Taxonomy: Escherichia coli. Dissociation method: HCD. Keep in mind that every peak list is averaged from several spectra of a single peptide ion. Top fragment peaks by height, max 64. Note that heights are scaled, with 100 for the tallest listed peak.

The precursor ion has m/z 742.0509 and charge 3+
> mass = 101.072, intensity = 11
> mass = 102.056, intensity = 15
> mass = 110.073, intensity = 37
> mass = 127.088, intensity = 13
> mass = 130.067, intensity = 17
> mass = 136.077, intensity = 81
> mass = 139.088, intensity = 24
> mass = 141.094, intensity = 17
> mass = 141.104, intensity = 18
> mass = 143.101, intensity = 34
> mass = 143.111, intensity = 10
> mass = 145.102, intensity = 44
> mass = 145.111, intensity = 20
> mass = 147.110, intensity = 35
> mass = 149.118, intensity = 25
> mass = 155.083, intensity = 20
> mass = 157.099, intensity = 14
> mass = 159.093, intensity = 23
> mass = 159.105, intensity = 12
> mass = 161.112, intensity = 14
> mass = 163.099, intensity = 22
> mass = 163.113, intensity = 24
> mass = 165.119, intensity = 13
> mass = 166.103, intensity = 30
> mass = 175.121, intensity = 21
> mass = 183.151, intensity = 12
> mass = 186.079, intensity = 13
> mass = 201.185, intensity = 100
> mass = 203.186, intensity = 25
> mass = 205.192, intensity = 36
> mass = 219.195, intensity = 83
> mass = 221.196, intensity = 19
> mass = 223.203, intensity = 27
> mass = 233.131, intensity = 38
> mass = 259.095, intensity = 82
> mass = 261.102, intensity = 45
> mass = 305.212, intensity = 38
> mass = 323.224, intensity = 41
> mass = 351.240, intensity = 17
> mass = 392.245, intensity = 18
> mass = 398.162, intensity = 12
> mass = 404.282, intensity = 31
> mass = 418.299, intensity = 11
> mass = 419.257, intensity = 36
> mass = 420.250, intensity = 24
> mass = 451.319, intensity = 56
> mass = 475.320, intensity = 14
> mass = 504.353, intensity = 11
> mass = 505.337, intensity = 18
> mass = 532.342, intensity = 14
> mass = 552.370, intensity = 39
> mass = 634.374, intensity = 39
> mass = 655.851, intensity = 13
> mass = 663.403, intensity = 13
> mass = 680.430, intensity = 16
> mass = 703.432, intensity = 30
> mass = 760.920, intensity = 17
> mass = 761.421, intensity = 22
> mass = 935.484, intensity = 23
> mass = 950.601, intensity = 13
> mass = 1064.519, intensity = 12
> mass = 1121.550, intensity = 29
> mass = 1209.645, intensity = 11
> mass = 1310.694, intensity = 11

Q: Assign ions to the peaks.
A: 451.319 (y(1)) | 552.370 (y(2)) | 680.430 (y(3)) | 392.245 (b(1)) | 505.337 (b(2)) | 634.374 (b(3)) | 935.484 (b(5)) | 1064.519 (b(6)) | 1121.550 (b(7)) | 663.403 (y(3)-NH3) | 101.072 (imm(Q)) | 102.056 (imm(E)) | 136.077 (imm(Y)) | 159.093 (imm(W)) | 305.212 (tag ion)

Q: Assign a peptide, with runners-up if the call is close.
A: [+304.2054]-SLEWDEGPYYQTK[+304.2054]
Confidence: high, 99%

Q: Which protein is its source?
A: Glutamate--tRNA ligase (gltX, P04805), residues 65 to 77.

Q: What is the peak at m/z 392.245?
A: The ion at m/z 392.245 is b(1), corresponding to the first residue (S), charge 1+.

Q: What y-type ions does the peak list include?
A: y1, y2 and y3.